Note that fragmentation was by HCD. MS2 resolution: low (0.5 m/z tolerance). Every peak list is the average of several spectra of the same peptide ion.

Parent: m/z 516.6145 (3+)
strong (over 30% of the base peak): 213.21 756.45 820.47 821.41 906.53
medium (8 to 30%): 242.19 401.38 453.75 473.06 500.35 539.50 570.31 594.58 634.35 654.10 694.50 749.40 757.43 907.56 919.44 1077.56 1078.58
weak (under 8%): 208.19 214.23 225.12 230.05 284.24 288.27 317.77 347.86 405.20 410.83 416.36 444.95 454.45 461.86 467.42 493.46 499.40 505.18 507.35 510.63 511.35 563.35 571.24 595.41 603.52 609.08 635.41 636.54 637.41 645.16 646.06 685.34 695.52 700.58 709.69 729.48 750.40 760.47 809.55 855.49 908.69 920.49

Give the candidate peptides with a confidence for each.
LQTQGNPDGHVILR
Match confidence: 0.99

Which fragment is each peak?
225.12	b2-NH3
242.19	b2
288.27	y2
401.38	y3
405.20	y7²⁺
453.75	y8²⁺
500.35	y4
539.50	y10²⁺
594.58	y11-H2O²⁺
603.52	y11²⁺
637.41	y5
654.10	y12²⁺
694.50	y6
695.52	y6 13C
809.55	y7
906.53	y8
907.56	y8 13C
1077.56	y10
1078.58	y10 13C